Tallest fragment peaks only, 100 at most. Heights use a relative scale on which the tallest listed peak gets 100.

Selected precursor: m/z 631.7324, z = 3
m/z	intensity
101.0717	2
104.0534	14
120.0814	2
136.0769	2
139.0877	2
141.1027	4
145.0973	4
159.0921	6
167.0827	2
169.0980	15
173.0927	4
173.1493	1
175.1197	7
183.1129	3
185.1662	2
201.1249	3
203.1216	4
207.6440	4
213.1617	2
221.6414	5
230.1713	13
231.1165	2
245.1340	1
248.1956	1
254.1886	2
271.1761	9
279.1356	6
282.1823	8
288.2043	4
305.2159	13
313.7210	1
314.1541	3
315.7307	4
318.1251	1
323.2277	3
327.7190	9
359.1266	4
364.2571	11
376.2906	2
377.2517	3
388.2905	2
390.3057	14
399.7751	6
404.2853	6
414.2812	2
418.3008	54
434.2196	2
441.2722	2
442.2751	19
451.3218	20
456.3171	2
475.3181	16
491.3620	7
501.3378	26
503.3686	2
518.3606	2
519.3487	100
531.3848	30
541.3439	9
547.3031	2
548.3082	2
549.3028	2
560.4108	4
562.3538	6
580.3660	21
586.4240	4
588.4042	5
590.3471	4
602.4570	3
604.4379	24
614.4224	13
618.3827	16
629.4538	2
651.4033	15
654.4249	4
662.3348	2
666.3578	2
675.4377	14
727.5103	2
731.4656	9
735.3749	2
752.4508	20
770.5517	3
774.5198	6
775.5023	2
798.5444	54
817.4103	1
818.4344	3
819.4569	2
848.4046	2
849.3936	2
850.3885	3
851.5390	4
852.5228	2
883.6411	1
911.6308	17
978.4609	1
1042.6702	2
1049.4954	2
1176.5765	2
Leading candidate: (+304.21)-ILVPALMVTAEK(+304.21)
Chance of being right: 99%
Formula: C75[13C]14H155N15[15N]4O22S
Calculated monoisotopic mass: 1892.1666 Da
Share of listed intensity explained: 37%
Bond coverage: 10 of 11
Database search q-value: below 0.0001
From protein: Bifunctional epoxide hydrolase 2 (Ephx2, P34914)
Protein positions: 483-494
Organism: Mus musculus
Observed mass: 1892.175 Da
Fragment matches: immonium M at 104.0534, int(PAL) at 282.1823, tag ion at 305.2159, a1 at 390.3057, b1 at 418.3008, y1 at 451.3218, b2 at 531.3848, y2-H2O at 562.3538, y2 at 580.3660, a3 at 602.4570, y3 at 651.4033, b4 at 727.5103, y4 at 752.4508, a5 at 770.5517, b5 at 798.5444, b6 at 911.6308, b7 at 1042.6702
Looks chimeric with: (+304.21)-VVDLLAQDADIVC(+57.02)R [z=3] - y1 at 175.1197, y3 at 434.2196, y4 at 547.3031, b3 at 618.3827, y5 at 662.3348, b4 at 731.4656

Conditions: Sample organism: Mus musculus. Conditions of this sample: material: medial prefrontal cortex. Proteins were proteolysed with trypsin. Measured on Orbitrap Fusion Lumos.